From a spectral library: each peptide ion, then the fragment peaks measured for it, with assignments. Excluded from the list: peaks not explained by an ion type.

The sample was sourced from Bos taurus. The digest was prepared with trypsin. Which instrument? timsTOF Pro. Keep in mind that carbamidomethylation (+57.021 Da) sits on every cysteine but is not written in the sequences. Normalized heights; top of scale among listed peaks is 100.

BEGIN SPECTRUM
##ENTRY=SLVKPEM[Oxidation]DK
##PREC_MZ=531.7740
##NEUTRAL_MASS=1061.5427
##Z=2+
|| m/z || int (%) || Annotation ||
|| 345.178 || 4 || y3-CH4SO ||
|| 355.195 || 6 || int. KPE ||
|| 409.176 || 10 || y3 ||
|| 488.259 || 12 || y8++ ||
|| 499.776 || 16 || p-CH4SO++ ||
|| 525.340 || 7 || b5 ||
|| 538.217 || 5 || y4 ||
|| 635.268 || 100 || y5 ||
|| 699.371 || 43 || y6-CH4SO ||
|| 745.344 || 5 || y6-H2O ||
|| 763.353 || 19 || y6 ||
|| 862.439 || 4 || y7 ||
END SPECTRUM
How sure: 0.99